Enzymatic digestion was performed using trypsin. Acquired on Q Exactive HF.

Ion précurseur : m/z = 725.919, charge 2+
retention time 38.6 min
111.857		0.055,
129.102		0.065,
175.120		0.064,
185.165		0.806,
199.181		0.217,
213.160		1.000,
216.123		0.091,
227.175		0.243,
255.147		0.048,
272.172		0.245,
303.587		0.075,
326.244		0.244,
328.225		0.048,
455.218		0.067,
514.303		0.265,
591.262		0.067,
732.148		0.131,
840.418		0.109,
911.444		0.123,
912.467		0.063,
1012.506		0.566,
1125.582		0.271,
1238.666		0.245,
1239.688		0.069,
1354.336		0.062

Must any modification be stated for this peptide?
No modifications to list.

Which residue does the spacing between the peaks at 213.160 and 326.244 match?
That is a gap of 113.084, so it matches leucine or isoleucine (L/I) (residue mass 113.084).

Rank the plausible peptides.
VIILTANPDEIPR
Assignment confidence: 99%

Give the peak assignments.
b2: 213.160
a2: 185.165
y9: 1012.506
y10: 1125.582
y4: 514.303
y11: 1238.666
y2: 272.172
b3: 326.244
II internal: 227.175
II-28 internal: 199.181
y8: 911.444
y7: 840.418
y1: 175.120
y2-17: 255.147
ILT internal: 328.225

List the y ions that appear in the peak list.
y1, y2, y4, y7, y8, y9, y10 and y11.

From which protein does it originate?
Flagellar accessory protein FlaH (PFDSM3638_01615, A0A5C0XPE7), residues 157 to 169; number of other genes with the same peptide: 1.

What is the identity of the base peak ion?
The peak at m/z 213.160 is b2: the first 2 residues (VI), charge 1+.